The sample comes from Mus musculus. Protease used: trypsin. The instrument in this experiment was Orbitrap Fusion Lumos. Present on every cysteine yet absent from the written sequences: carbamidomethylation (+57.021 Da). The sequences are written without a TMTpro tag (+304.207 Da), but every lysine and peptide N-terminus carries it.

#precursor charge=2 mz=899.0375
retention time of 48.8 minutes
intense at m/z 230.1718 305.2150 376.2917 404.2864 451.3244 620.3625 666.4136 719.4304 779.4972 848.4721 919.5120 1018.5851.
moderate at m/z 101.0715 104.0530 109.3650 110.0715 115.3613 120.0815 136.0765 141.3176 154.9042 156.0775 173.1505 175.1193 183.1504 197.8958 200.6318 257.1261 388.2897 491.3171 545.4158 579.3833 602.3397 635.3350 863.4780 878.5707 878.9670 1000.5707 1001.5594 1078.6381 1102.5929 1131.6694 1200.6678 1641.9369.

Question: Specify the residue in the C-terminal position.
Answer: Lysine (K)

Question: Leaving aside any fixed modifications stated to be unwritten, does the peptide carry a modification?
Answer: No, nothing to report.

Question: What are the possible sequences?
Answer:
#1 VSEVEAVLSQK [0.99]

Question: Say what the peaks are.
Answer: b(6) at 919.51, b(1) at 404.29, b(7) at 1018.59, y(3) at 666.41, b(5) at 848.47, b(3) at 620.36, y(1) at 451.32, cleaved tag at 305.22, y(4) at 779.50, b(4) at 719.43, a(1) at 376.29, b(8) at 1131.67, b(2) at 491.32, b(7)-H2O at 1000.57, y(2) at 579.38, y(7) at 1078.64, y(5) at 878.57, imm. Q at 101.07

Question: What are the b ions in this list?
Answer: b1, b2, b3, b4, b5, b6, b7 and b8.

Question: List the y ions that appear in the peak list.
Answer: y1, y2, y3, y4, y5 and y7.

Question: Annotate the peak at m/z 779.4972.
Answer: Ion: y(4). m/z: 779.4972. Corresponds to the last 4 residues (LSQK), charge 1+.